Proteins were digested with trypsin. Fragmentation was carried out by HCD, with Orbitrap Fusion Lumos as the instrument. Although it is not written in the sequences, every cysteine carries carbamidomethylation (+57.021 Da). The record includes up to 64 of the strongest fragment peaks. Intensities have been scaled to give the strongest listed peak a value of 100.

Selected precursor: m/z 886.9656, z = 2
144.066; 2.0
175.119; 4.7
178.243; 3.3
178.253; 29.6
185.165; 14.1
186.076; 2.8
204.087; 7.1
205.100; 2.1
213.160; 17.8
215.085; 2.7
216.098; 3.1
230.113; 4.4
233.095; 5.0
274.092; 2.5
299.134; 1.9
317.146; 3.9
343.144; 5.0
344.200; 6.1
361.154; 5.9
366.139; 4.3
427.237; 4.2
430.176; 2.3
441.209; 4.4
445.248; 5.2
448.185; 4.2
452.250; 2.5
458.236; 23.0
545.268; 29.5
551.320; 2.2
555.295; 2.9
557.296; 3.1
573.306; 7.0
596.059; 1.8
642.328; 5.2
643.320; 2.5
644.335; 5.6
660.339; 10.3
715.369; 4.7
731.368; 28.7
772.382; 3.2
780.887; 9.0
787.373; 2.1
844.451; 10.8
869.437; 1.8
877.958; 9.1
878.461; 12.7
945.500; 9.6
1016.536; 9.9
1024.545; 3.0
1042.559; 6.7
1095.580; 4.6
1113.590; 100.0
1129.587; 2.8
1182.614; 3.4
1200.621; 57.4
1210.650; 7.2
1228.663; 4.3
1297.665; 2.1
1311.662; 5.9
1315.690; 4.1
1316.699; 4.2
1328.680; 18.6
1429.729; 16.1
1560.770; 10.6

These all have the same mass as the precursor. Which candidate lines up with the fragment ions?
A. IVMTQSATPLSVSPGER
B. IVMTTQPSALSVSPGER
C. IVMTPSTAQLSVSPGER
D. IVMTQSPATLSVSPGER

IVMTQSPATLSVSPGER, labeled D. Matched ions (b and y): 23 for A, 18 for B, 18 for C and 25 for D.

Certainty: secure
Peak annotations:
y11	1113.59
y12	1200.62
y5	545.27
y7	731.37
y4	458.24
y13	1328.68
b2	213.16
y14	1429.73
a2	185.17
parent-H2O++ isotope	878.46
y8	844.45
y15	1560.77
b6	660.34
y10	1016.54
y9	945.50
parent-H2O++	877.96
y15++	780.89
b12-H2O	1210.65
b5	573.31
b10	1042.56
b3	344.20
y13-NH3	1311.66
int MTQ	361.15
y6	644.34
b6-H2O	642.33
b4	445.25
int MTQ-H2O	343.14
int MT	233.10
y1	175.12
y14++	715.37
y11-H2O	1095.58
y4-NH3	441.21
int TQ	230.11
b12	1228.66
b4-H2O	427.24
int MTQS	448.19
b13 isotope	1316.70
b13	1315.69
int TQS	317.15
y12-H2O	1182.61
y11++	557.30
int QS	216.10
b10-H2O	1024.55
b5-H2O	555.30
b11	1129.59
int MT-H2O	215.09
int MT-CO	205.10
int TQS-H2O	299.13